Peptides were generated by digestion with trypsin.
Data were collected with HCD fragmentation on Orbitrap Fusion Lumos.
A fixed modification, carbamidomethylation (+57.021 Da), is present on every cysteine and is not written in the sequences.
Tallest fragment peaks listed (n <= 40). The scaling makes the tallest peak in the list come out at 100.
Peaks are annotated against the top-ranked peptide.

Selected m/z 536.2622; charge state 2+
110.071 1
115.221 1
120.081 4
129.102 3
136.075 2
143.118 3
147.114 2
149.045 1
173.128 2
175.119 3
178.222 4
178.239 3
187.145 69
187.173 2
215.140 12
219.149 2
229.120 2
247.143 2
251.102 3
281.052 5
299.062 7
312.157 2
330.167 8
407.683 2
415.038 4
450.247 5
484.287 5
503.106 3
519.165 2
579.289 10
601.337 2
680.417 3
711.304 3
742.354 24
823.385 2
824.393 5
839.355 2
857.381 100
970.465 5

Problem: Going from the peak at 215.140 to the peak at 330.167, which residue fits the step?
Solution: It works out to 115.027, which fits aspartate (D) (residue mass 115.027).

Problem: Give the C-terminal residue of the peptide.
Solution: The residue is arginine (R).

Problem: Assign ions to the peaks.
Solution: [(175.119, "y1+ +R"), (450.247, "y3+ +QF"), (579.289, "y4+ +E"), (742.354, "y5+ +Y"), (857.381, "y6+ +D"), (970.465, "y7+ +L"), (215.140, "b2+ +TL"), (330.167, "b3+ +D"), (312.157, "b3-H2O+"), (187.145, "a2+"), (229.120, "internal LD"), (120.081, "imm F"), (136.075, "imm Y")]

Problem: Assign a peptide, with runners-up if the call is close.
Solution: TLDYEQFR (0.99)

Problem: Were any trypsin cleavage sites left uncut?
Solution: Count: 0.

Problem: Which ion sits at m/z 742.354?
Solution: m/z 742.354: y5+, the last 5 residues (YEQFR), charge 1+.